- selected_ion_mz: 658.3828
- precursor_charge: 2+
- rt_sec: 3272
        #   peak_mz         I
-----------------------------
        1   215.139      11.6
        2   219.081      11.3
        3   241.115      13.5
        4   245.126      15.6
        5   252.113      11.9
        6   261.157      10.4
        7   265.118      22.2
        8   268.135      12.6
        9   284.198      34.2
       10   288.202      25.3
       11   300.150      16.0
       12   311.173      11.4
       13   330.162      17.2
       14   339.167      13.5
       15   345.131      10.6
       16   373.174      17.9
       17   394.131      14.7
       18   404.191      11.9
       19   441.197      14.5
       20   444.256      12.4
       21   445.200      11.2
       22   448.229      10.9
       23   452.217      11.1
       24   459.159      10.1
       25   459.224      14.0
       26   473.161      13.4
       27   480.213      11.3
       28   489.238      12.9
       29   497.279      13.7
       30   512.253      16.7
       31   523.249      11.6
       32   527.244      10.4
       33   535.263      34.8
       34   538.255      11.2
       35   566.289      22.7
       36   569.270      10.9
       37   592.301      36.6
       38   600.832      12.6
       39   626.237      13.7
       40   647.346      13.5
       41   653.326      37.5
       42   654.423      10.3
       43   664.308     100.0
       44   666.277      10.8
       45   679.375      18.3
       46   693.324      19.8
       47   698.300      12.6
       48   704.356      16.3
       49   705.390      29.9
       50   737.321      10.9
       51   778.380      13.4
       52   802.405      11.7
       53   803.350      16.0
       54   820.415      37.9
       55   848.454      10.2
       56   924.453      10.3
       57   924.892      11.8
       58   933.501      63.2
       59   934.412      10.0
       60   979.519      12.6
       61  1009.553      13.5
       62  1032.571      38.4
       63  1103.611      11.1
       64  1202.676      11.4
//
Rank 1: LGLVIDLTNTTR, probability 98%
Error: +0.3 ppm
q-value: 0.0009
Fragment ions:
m/z 284.198: b3
m/z 592.301: y5
m/z 705.390: y6
m/z 802.405: y7-H2O
m/z 820.415: y7
m/z 933.501: y8
m/z 1032.571: y9
m/z 1202.676: y11

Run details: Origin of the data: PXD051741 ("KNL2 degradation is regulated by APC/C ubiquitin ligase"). Organism(s): Arabidopsis thaliana. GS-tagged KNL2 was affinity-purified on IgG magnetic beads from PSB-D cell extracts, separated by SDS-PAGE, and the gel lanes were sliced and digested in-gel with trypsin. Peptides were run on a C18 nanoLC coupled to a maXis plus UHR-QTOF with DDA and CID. Sample conditions: extract: IgG bead affinity purification, in-gel tryptic digest. For digestion, trypsin was used. Measured on maXis.